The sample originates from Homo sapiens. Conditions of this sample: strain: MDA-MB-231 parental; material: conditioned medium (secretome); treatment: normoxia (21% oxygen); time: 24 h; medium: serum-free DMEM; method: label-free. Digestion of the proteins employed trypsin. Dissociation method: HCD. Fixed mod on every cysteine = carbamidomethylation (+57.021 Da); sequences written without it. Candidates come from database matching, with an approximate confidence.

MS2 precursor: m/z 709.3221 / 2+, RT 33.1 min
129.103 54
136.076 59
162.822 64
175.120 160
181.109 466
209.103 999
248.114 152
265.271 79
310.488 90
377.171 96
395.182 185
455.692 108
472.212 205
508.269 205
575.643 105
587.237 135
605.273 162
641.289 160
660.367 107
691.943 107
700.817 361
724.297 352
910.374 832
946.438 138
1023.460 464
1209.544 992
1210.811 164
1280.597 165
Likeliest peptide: HAWIWHDCHR - 0.99
Modified residues: only the fixed ones | Elemental formula: C64H84N22O14S | Theoretical neutral mass: 1416.6258 Da | Mass error: +2.7 ppm | Explained intensity: 84% | Bonds covered: 8 of 9 | Source protein: Lysyl oxidase homolog 2 (LOXL2, Q9Y4K0) | Protein positions: 618-627 | Neutral mass: 1416.630 Da
Peaks accounted for:
129.103 54 none
136.076 59 none
162.822 64 none
175.120 160 y1
181.109 466 a2
209.103 999 b2
248.114 152 none
265.271 79 none
310.488 90 none
377.171 96 b3-H2O
395.182 185 b3
455.692 108 y6^2
472.212 205 y3
508.269 205 b4
575.643 105 none
587.237 135 y4
605.273 162 y8^2
641.289 160 none
660.367 107 none
691.943 107 none
700.817 361 precursor-NH3^2
724.297 352 y5
910.374 832 y6
946.438 138 b7
1023.460 464 y7
1209.544 992 y8
1210.811 164 none
1280.597 165 y9